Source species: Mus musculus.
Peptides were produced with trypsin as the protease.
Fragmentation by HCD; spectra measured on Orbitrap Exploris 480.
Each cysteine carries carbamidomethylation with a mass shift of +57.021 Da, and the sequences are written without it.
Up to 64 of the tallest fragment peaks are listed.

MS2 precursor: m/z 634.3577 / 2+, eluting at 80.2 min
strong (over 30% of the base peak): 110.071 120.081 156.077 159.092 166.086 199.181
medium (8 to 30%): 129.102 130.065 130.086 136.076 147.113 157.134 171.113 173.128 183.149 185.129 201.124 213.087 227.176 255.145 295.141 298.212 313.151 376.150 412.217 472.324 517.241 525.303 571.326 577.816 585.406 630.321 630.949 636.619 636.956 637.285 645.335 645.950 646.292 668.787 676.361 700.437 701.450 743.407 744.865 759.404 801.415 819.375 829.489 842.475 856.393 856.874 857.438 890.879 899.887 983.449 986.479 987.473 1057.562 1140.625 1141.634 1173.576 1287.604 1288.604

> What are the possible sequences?
IPGSAVLIFDVH
Posterior probability: 99%

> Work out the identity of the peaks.
imm H 110.071, imm F 120.081, y1 156.077, a2 183.149, y2 255.145, internal PGSA 313.151, internal PGSAV 412.217, y4 517.241, b6 525.303, y11^2 577.816, y5 630.321, y6 743.407, y7 842.475, y10 1057.562